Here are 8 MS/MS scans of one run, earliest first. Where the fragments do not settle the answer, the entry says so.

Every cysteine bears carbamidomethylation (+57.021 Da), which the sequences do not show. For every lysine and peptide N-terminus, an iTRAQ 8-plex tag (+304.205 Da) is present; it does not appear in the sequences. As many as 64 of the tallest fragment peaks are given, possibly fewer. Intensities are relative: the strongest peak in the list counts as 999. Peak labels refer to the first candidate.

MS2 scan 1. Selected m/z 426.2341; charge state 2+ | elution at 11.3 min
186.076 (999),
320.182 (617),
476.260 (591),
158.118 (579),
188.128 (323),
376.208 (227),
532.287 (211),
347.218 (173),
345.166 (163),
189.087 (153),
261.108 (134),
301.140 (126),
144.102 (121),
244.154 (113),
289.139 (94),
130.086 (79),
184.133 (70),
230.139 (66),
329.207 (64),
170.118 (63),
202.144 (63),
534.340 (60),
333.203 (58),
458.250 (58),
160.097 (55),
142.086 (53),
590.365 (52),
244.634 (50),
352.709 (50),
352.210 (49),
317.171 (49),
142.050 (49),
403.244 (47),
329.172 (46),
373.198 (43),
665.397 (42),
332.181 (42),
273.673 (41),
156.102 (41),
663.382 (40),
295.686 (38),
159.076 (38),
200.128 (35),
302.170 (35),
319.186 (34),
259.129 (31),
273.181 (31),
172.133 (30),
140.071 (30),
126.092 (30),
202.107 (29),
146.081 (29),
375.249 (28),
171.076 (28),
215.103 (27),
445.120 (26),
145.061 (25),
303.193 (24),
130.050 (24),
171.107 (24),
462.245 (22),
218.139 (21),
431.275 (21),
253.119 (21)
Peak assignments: no ion series assigned
Possible identities: not identified

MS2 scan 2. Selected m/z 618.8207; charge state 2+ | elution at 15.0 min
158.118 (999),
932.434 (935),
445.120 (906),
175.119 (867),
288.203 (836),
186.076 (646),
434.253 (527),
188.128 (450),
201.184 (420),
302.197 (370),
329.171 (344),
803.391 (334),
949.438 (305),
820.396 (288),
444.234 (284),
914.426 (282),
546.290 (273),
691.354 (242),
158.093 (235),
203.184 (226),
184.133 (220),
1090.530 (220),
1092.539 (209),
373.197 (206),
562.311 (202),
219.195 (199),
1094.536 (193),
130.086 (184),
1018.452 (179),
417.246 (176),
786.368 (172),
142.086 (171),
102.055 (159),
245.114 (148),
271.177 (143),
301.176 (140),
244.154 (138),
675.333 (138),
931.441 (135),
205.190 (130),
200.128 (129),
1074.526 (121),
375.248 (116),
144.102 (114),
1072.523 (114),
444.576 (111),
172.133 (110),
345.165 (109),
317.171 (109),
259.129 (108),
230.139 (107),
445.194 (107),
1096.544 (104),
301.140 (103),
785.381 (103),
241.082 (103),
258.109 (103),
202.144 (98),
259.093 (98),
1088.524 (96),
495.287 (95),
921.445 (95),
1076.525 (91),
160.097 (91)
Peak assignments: y1 = 175.119, y2 = 288.203, y3 = 417.246, y4 = 546.290, y5 = 675.333, y6 = 803.391, b1 = 434.253, b2 = 562.311, b3 = 691.354, b4 = 820.396, b5 = 949.438, y1-NH3 = 158.093, y2-NH3 = 271.177, y6-H2O = 785.381, y6-NH3 = 786.368, b5-H2O = 931.441, a5 = 921.445, imm. E = 102.055
Possible identities:
  EQEEELR, 95%

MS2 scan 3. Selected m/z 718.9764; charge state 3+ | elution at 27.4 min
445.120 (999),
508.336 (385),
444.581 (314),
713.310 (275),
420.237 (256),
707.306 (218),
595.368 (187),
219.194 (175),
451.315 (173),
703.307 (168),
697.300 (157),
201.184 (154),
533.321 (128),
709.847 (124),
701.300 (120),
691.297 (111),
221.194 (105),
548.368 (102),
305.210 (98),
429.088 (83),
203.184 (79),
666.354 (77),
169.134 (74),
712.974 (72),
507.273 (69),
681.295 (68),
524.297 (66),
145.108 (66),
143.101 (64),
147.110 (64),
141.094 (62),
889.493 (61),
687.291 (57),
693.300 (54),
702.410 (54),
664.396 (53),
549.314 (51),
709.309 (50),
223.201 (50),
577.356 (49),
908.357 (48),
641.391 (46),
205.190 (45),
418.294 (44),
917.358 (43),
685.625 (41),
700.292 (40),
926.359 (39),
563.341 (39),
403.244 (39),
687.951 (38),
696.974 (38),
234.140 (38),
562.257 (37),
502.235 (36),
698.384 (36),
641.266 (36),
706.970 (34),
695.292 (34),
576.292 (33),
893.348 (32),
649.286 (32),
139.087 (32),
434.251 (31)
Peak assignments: no ion series assigned
Possible identities: not identified

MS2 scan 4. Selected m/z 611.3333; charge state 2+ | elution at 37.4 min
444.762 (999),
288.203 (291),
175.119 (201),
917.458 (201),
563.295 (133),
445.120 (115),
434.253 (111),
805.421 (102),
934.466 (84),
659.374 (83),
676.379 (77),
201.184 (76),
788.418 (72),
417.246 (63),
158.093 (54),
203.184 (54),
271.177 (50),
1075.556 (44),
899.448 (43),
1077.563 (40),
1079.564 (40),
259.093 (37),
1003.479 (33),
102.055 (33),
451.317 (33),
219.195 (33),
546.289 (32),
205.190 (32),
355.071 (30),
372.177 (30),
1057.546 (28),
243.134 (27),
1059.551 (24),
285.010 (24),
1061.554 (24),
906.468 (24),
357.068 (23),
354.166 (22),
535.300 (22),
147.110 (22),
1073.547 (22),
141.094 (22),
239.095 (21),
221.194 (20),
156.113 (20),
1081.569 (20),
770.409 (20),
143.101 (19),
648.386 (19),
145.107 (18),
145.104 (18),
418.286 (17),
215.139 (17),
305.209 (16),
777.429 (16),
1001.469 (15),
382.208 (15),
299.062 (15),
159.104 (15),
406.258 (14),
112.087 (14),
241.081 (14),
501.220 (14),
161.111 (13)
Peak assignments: y1 = 175.119, y2 = 288.203, y3 = 417.246, y4 = 546.289, y5 = 659.374, y6 = 788.418, b1 = 434.253, b2 = 563.295, b3 = 676.379, b4 = 805.421, b5 = 934.466, y1-NH3 = 158.093, y2-NH3 = 271.177, y6-H2O = 770.409, a1 = 406.258, a2 = 535.300, a3 = 648.386, a4 = 777.429, a5 = 906.468, internal EIE-H2O = 354.166, internal EIE = 372.177, internal EIEE = 501.220, imm. E = 102.055, imm. R-NH3 = 112.087, intact tag = 305.209
Possible identities:
  EEIEELR, 55%
  EELEEIR, 35%
The sequence fits with Ile and with Leu.

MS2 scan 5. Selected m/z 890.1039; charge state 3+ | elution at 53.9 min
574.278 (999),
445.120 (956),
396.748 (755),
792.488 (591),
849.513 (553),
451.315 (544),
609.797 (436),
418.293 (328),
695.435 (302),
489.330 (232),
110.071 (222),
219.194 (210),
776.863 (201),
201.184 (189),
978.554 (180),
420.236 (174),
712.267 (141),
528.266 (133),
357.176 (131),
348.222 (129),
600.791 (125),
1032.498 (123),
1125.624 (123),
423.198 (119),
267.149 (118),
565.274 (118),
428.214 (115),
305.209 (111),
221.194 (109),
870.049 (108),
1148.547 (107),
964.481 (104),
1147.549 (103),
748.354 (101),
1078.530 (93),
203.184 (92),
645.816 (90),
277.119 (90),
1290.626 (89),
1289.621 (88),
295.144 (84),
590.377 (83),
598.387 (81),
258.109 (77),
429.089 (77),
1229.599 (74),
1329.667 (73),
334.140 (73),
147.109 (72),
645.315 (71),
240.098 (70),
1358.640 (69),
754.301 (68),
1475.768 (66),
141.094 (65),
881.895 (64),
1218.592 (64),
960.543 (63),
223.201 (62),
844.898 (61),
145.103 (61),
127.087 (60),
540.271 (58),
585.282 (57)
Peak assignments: no ion series assigned
Possible identities: not identified

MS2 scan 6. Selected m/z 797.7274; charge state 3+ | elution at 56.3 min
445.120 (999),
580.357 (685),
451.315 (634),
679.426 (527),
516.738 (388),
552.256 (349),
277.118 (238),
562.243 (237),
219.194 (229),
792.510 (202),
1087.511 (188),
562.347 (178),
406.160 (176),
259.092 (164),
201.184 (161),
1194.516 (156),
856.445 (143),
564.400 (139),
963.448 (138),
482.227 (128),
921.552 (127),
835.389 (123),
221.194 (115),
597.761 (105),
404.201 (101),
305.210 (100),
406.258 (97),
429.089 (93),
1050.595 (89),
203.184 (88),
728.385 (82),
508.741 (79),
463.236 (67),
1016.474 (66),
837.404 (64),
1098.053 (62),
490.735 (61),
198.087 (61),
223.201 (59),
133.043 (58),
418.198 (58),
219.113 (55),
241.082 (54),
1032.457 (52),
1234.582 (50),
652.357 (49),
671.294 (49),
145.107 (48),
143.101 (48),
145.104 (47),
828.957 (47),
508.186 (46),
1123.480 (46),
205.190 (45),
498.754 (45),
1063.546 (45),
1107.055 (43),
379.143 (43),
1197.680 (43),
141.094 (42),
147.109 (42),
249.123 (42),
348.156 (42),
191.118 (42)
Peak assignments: no ion series assigned
Possible identities: unassigned

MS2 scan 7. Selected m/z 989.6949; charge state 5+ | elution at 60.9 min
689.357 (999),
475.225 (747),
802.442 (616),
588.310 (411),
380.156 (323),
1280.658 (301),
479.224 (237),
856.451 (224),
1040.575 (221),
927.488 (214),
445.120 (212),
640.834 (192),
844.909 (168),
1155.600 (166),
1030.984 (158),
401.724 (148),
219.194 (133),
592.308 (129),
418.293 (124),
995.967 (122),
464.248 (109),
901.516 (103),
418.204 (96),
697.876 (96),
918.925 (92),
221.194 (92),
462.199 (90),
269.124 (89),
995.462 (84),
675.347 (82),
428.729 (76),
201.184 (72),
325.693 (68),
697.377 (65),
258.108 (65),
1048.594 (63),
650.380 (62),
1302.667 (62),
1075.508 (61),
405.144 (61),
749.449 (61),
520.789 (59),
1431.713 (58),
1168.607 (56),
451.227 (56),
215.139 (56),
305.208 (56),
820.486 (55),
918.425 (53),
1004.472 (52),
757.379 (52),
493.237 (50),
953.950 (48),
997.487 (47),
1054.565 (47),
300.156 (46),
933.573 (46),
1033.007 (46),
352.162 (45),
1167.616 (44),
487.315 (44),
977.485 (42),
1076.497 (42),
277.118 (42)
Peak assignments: no ion series assigned
Possible identities: no peptide assigned

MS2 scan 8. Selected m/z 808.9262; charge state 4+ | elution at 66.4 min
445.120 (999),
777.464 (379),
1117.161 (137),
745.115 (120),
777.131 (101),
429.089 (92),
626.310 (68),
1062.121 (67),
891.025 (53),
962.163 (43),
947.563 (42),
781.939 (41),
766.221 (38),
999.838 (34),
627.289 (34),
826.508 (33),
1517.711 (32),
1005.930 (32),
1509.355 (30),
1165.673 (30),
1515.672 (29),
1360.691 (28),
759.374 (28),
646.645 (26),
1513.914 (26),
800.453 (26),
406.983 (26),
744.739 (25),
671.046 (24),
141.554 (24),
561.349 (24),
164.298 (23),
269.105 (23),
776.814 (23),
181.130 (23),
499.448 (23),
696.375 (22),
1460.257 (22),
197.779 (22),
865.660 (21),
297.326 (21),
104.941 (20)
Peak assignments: no ion series assigned
Possible identities: no confident match

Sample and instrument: Origin (species): Rattus rattus. Conditions of this sample: material: INS-1E insulinoma cells; strain: INS-1E. Protease for the digest: trypsin. Recorded with HCD fragmentation (instrument: LTQ Orbitrap Velos).